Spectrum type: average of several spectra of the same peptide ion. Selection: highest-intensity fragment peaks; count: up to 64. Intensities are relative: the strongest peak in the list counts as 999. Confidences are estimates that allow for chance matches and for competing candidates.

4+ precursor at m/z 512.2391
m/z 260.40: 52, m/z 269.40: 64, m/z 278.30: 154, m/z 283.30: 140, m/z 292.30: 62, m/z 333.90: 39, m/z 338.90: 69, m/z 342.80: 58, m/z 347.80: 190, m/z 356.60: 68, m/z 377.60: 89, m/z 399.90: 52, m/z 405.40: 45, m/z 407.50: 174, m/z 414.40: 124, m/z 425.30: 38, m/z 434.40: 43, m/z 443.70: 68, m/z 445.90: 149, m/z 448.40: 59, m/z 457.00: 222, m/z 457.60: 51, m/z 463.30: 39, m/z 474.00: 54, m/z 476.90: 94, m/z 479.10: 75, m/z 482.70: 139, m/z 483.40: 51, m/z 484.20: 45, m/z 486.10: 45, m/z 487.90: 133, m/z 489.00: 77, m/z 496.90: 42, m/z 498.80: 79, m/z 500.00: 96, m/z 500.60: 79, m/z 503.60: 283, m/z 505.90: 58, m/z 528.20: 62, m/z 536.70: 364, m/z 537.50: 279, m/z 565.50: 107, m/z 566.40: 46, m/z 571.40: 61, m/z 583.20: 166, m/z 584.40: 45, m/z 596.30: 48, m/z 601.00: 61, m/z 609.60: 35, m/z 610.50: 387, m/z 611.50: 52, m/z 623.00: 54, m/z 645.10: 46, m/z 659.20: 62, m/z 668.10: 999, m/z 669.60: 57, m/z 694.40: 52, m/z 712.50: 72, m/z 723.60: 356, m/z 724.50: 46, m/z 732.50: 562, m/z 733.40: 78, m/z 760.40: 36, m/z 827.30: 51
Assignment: TGHSTVEDFC(cam)NNIHSSIK
Estimated probability: 99%
Modifications: carbamidomethylation on C10
Molecular formula: C85H132N26O31S
Theoretical neutral mass: 2044.9273 Da
Cleavages seen: 7 of 17
Stretches of unproven order: T1-V6, N11-I13, S15-K18
Matched peaks:
668.10	y11 2+
732.50	y12 2+
610.50	y10 2+
536.70	y9 2+
457.00	y8 2+
407.50	y10 3+
583.20	b6
445.90	y11 3+
487.90	b9 2+
414.40	b8 2+
571.40	y5
827.30	b8
434.40	y4

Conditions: The sample is from Schizosaccharomyces pombe. MS/MS fragmentation: CID. Fragment tolerance: 0.5 m/z.